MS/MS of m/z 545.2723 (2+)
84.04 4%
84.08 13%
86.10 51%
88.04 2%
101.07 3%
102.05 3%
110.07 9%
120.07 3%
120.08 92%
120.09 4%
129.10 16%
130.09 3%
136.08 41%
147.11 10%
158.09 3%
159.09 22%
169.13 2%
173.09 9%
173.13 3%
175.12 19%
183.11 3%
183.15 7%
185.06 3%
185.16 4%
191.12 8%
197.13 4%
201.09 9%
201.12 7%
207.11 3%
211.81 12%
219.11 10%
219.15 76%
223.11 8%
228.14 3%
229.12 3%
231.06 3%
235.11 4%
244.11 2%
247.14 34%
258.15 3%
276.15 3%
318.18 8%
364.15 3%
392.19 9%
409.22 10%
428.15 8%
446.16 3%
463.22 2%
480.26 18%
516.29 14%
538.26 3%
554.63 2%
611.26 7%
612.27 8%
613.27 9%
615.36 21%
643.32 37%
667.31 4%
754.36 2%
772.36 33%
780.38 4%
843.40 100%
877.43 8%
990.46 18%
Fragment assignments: y7 843.40 | imm(F) 120.08 | a2 219.15 | imm(Y) 136.08 | y5 643.32 | b2 247.14 | y6 772.36 | y1 175.12 | y4 480.26 | y8 990.46 | int(FA) 219.11 | y3 409.22 | int(AE) 201.09 | y3-NH3 392.19 | int(AE-CO) 173.09 | int(FA-CO) 191.12 | b3 318.18 | imm(E-H2O) 84.04 | int(YA) 235.11 | imm(E) 102.05 | int(YA-CO) 207.11 | y1-NH3 158.09 | int(AEY) 364.15
ID: VFAEYASFR
Probability correct: 99%
Mods: none
Theoretical neutral mass: 1088.5291 Da
Precursor mass error: +0.9 ppm
Explained intensity: 65%
Cleavages seen: 7 of 8
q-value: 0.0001
Source protein: Angiopoietin-related protein 2 (ANGPTL2, Q9UKU9)
Protein positions: 377-385
Order taken from the database: S7-F8

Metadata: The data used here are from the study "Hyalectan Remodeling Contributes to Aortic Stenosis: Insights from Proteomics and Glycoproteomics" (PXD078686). Organism of origin: Homo sapiens. Sample conditions: material: aortic valve leaflet; extract: 4 M guanidine hydrochloride extract (core matrisome), deglycosylated. Digest: trypsin. MS/MS on Q Exactive HF, fragmentation by HCD.